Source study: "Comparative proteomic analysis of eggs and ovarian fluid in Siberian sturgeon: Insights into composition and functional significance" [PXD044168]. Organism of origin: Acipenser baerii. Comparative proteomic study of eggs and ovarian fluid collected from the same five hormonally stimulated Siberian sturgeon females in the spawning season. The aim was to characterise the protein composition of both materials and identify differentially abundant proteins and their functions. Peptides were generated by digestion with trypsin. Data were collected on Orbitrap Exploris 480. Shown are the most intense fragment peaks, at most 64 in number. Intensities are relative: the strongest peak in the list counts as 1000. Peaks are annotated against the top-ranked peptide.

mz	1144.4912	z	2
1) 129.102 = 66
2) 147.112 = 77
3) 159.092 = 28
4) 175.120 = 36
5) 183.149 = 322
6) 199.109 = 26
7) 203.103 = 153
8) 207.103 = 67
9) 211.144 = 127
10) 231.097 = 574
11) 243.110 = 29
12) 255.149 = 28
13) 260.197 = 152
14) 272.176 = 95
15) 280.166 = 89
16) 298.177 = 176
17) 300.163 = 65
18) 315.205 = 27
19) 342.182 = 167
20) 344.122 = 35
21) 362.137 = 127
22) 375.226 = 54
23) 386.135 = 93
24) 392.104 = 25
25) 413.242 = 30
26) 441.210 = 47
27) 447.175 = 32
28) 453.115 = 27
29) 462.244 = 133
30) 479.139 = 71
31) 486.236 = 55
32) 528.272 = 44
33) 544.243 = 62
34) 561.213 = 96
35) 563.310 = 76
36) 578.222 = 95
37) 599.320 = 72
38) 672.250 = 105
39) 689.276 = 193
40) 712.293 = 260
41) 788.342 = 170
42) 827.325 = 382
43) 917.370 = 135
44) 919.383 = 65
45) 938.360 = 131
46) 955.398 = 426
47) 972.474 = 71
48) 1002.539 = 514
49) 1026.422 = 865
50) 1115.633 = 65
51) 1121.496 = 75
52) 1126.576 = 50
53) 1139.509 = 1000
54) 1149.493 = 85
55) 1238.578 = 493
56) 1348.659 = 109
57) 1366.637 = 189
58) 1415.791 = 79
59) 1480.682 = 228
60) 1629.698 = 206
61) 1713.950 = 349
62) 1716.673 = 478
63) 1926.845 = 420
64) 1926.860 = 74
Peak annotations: 1139.509 y10, 1026.422 y9, 231.097 b2, 1238.578 y11, 1716.673 y15, 955.398 y8, 1926.845 y17, 827.325 y7, 183.149 internal PI-CO, 712.293 y6, 1480.682 y13, 1629.698 y14, 689.276 internal PISC(+45.99)NQ, 1366.637 y12, 298.177 internal PIS, 342.182 internal MPI, 203.103 a2, 260.197 y2, 938.360 y8-NH3, 362.137 b3, 211.144 internal PI, 561.213 internal PISC(+45.99)N, 280.166 internal PIS-H2O, 1149.493 b10, 147.112 y1, 563.310 y5, 1121.496 y10-H2O, 479.139 internal SC(+45.99)NQ, 129.102 y1-H2O, 375.226 y3, 344.122 b3-H2O, 447.175 internal PISC(+45.99), 243.110 internal NQ, 453.115 internal DC(+45.99)TS, 392.104 internal C(+45.99)NQ
Interpretation: TEMPISC(+45.99)NQVLAQDC(+45.99)TSDLK (99%)
Modified residues: methylthio (MMTS) blocking on C7 and methylthio (MMTS) blocking on C15
Elemental formula: C91H154N24O34S5
Calculated mass: 2286.9663 Da
Mass error: +0.7 ppm
Explained intensity: 74%
Cleavages seen: 16 of 19
Precursor neutral mass: 2286.968 Da